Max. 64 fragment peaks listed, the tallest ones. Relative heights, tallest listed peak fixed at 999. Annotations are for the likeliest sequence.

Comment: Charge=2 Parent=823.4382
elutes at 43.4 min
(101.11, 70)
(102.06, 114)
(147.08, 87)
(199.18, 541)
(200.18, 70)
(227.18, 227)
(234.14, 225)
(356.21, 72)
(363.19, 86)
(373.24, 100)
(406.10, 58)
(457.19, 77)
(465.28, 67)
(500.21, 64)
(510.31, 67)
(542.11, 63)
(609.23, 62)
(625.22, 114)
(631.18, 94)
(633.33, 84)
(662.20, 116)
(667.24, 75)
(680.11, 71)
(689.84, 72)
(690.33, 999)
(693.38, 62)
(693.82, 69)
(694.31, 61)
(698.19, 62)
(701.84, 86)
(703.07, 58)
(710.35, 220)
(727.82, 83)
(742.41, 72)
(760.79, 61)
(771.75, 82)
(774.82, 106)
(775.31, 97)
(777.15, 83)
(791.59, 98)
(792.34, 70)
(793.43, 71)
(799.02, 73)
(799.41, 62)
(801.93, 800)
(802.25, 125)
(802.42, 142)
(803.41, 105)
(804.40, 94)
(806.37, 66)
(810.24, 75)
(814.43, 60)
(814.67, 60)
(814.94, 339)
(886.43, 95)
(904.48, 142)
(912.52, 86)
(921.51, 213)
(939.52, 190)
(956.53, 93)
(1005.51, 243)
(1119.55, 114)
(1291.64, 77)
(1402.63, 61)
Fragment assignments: 101.11 [immonium K], 102.06 [immonium E], 199.18 [a2], 227.18 [b2], 234.14 [y2], 356.21 [b3], 363.19 [y3], 457.19 [PTEE internal], 633.33 [b11-H2O²⁺], 690.33 [y6], 701.84 [y12-NH3²⁺], 710.35 [y12²⁺], 742.41 [b6], 803.41 [y7], 814.43 [prec-H2O²⁺], 814.94 [prec-NH3²⁺], 904.48 [y8], 939.52 [b8-NH3], 956.53 [b8], 1005.51 [y9], 1119.55 [y10]
Likeliest peptide: LIEK[Carbamyl]NTTIPTEESK 90%
PTMs: carbamylation on K4
Calculated monoisotopic mass: 1644.8570 Da
Precursor mass error: +2.9 ppm
Matched intensity: 49%
Bond coverage: 9 of 13
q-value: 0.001
Source protein: Chaperone protein DnaK (dnaK, Q9HHB9)

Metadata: This sample is of Haloferax mediterranei ATCC 33500 origin. Sample details: strain: R-4 (ATCC 33500); material: membrane fraction (detergent micelles); genotype: wild type; treatment: anaerobic with 50 mM nitrate (denitrifying); time: 6 days anaerobic incubation; medium: 20% salt water with 0.5% yeast extract; extract: Triton X-100 solubilised membrane proteins; method: reversed-phase peptide LC, positive ESI QTOF, Auto MS/MS. Proteins were subjected to digestion with trypsin. Fragmentation by CID.